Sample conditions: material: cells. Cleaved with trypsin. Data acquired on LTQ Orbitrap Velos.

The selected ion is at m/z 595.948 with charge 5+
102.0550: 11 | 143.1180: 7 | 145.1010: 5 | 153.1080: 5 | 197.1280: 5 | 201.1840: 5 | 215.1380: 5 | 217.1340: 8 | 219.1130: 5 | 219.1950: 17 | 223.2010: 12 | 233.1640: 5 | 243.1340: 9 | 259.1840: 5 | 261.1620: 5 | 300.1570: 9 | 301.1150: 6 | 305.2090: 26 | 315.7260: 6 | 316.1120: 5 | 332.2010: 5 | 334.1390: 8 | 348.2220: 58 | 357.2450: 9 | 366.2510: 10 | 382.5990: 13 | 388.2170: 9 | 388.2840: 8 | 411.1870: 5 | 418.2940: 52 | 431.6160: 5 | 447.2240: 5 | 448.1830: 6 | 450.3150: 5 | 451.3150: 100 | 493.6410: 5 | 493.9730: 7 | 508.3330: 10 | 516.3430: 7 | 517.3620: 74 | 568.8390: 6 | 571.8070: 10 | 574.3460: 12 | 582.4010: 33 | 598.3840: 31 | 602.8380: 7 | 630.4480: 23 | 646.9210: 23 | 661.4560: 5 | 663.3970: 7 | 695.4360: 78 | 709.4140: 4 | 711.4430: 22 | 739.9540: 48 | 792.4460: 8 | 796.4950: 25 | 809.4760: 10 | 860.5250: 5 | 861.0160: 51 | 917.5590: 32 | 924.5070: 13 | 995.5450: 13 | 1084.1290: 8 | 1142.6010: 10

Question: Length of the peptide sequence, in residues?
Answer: The peptide has 18 residues.

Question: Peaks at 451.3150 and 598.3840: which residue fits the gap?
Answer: A gap of 147.0690 fits phenylalanine (F), residue mass 147.0684.

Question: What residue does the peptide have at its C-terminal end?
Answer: Lysine, K.

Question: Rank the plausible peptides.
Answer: [+304.2054]-LVITK[+304.2054]EEGLELFADNPFK[+304.2054]
Probability: 99%

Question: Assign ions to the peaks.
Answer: [(102.0550, "immonium E"), (197.1280, "int. IT-18"), (215.1380, "int. IT"), (219.1130, "int. FA"), (243.1340, "int. LE"), (300.1570, "int. EGL"), (301.1150, "int. ADN"), (305.2090, "intact tag"), (316.1120, "int. EEG"), (334.1390, "int. FAD"), (348.2220, "y3^2"), (418.2940, "b1"), (447.2240, "int. LFAD"), (448.1830, "int. FADN"), (451.3150, "y1"), (517.3620, "b2"), (571.8070, "y7^2"), (582.4010, "b5^2"), (598.3840, "y2"), (630.4480, "b3"), (646.9210, "b6^2"), (663.3970, "int. TK[+304.2054]E"), (695.4360, "y3"), (711.4430, "b7^2"), (739.9540, "b8^2"), (792.4460, "y4-17"), (796.4950, "b9^2"), (809.4760, "y4"), (861.0160, "b10^2"), (917.5590, "b11^2"), (924.5070, "y5"), (995.5450, "y6"), (1084.1290, "b14^2"), (1142.6010, "y7")]

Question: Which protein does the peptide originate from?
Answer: Probable threonine--tRNA ligase, cytoplasmic (PHATR_18524, B5Y4R6), residues 264 to 281.

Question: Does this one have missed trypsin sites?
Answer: The number of missed sites is 1: after K5.

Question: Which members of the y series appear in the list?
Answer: y1, y2, y3, y4, y5, y6 and y7.

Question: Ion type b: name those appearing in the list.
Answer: b1, b2, b3, b5, b6, b7, b8, b9, b10, b11 and b14.